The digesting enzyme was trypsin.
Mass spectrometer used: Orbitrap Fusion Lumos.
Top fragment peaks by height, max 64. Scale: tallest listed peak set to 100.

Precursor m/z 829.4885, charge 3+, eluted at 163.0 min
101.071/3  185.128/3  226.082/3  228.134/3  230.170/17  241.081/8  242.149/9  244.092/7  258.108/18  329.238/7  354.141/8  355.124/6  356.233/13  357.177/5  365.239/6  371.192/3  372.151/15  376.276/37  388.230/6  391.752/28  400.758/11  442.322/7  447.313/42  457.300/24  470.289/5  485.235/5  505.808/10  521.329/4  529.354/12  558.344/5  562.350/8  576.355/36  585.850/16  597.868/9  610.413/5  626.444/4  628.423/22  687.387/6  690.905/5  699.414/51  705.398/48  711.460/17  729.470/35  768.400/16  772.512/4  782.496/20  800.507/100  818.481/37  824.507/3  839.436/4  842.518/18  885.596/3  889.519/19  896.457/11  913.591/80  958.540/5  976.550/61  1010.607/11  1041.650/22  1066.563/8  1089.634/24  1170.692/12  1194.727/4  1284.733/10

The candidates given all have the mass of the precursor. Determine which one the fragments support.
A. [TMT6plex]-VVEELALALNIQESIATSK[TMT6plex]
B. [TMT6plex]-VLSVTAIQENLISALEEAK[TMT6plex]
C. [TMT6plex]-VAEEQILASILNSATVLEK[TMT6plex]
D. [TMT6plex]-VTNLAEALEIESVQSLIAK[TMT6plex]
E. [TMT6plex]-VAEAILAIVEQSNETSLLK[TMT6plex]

Answer: B, [TMT6plex]-VLSVTAIQENLISALEEAK[TMT6plex]. Matches (b and y ions) = 2 for A, 18 for B, 2 for C, 3 for D and 2 for E.

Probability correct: 99%
Ions assigned:
m/z 101.071: immonium Q
m/z 185.128: internal AI
m/z 226.082: internal EN-H2O
m/z 228.134: internal NL
m/z 230.170: tag ion
m/z 242.149: internal IQ
m/z 244.092: internal EN
m/z 258.108: internal QE
m/z 329.238: b1
m/z 354.141: internal QEN-H2O
m/z 357.177: internal ENL
m/z 371.192: internal IQE
m/z 372.151: internal QEN
m/z 376.276: y1
m/z 442.322: b2
m/z 447.313: y2
m/z 485.235: internal IQEN
m/z 529.354: b3
m/z 558.344: y3-H2O
m/z 576.355: y3
m/z 610.413: b4-H2O
m/z 628.423: b4
m/z 687.387: y4-H2O
m/z 705.398: y4
m/z 711.460: b5-H2O
m/z 729.470: b5
m/z 772.512: a6
m/z 782.496: b6-H2O
m/z 800.507: b6
m/z 818.481: y5
m/z 885.596: a7
m/z 889.519: y6
m/z 913.591: b7
m/z 958.540: y7-H2O
m/z 976.550: y7
m/z 1041.650: b8
m/z 1089.634: y8
m/z 1170.692: b9
m/z 1284.733: b10